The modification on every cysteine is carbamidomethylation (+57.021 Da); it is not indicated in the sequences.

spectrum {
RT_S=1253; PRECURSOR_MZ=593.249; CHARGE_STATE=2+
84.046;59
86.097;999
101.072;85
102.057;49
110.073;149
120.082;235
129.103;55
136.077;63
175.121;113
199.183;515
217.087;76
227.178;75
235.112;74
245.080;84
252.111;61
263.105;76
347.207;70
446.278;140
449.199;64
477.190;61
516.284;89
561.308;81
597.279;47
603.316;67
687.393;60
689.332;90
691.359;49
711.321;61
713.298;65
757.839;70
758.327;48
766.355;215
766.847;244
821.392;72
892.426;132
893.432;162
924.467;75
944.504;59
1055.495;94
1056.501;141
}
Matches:
* DEEVDEMYR - uncertain, 45%
* another sequence or form - uncertain, 55%
What each peak is: imm(E-H2O) at 84.046, imm(Y) at 136.077, y1 at 175.121, b2 at 245.080, y5 at 713.298

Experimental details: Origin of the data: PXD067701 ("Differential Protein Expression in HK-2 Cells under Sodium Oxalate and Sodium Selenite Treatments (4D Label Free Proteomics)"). Organism of origin: Homo sapiens. Sample details: strain: HK-2; material: cells. Protease used: trypsin. Fragment spectra were generated by HCD and measured on Q Exactive.